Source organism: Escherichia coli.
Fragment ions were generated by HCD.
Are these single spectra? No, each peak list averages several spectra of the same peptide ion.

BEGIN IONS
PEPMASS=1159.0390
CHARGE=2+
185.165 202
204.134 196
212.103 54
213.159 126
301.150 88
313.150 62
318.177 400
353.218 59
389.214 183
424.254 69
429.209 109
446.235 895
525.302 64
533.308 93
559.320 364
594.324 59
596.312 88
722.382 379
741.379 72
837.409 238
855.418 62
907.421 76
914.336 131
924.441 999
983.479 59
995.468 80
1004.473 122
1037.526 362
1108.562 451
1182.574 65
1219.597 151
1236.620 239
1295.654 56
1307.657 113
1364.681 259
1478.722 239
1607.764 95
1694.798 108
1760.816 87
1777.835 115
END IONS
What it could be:
- VIGT(ph)ATSENGAQAISDYLGANGK - 45%
- VIGTAT(ph)SENGAQAISDYLGANGK - 45%
- VIGTATS(ph)ENGAQAISDYLGANGK - 10%
Protein match: 3-oxoacyl-[acyl-carrier-protein] reductase FabG (fabG, P0AEK2)
Fragment matches (best match): y2 204.13 | y3 318.18 | y4 389.21 | y5 446.24 | y6 559.32 | y7 722.38 | y8 837.41 | y9 924.44 | y10 1037.53 | y11 1108.56 | y12 1236.62 | y13 1307.66 | y14 1364.68 | y15 1478.72 | y16 1607.76 | y17 1694.80 | b2 213.16 | y3-NH3 301.15 | y5-NH3 429.21 | y9-NH3 907.42 | y12-NH3 1219.60 | y18-H2O 1777.84 | b4-H3PO4 353.22 | b5-H3PO4 424.25 | b6-H3PO4 525.30 | b8-H3PO4 741.38 | b9-H3PO4 855.42 | b11-H3PO4 983.48 | b13-H3PO4 1182.57 | b14-H3PO4 1295.65 | a2 185.17